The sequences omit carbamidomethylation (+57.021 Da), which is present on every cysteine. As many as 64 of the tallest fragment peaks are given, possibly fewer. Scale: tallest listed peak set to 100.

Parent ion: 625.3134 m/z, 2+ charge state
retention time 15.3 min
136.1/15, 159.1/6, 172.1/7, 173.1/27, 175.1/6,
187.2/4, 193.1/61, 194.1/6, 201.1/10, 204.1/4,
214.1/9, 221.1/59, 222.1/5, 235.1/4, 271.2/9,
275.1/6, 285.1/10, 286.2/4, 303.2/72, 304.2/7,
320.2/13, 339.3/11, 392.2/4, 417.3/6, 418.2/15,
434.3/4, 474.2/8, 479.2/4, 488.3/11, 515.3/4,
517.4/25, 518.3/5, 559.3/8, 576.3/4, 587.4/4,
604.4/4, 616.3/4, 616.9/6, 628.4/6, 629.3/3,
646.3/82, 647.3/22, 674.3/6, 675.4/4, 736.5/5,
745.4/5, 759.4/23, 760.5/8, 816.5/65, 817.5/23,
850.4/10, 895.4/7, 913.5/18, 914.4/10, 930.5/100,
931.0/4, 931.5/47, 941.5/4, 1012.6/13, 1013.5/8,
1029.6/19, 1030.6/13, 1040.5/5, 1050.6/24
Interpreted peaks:
mz,ion
175.1,y1 +R
303.2,y2 +Q
418.2,y3 +D
517.4,y4 +V
646.3,y5 +E
759.4,y6 +I
816.5,y7 +G
930.5,y8 +N
1029.6,y9 +V
515.3,y9²⁺
221.1,b2 +GY
320.2,b3 +V
434.3,b4 +N
604.4,b6 +GI
285.1,y2-H2O
628.4,y5-H2O
913.5,y8-NH3
1012.6,y9-NH3
204.1,b2-NH3
417.3,b4-NH3
474.2,b5-NH3
587.4,b6-NH3
193.1,a2
616.3,precursor-H2O²⁺
136.1,immonium Y
518.3,y4 isotope
647.3,y5 isotope
760.5,y6 isotope
817.5,y7 isotope
914.4,y8-NH3 isotope
1013.5,y9-NH3 isotope
1030.6,y9 isotope
Suggested sequence: GYVNGIEVDQR
Confidence: very strong
Formula: C53H84N16O19 | Theoretical neutral mass: 1248.6099 Da | Mass error: +1.9 ppm | Backbone bonds with an ion: 9 of 10 | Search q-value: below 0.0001 | Organism: Nitrosopumilus maritimus | Order not shown by the fragments: G1-Y2

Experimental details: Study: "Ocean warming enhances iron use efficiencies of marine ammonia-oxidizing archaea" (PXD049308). The sample under study is from Nitrosopumilus maritimus SCM1. Digested with trypsin. Spectra from Orbitrap Fusion. Fragment m/z values are accurate only to about 0.5.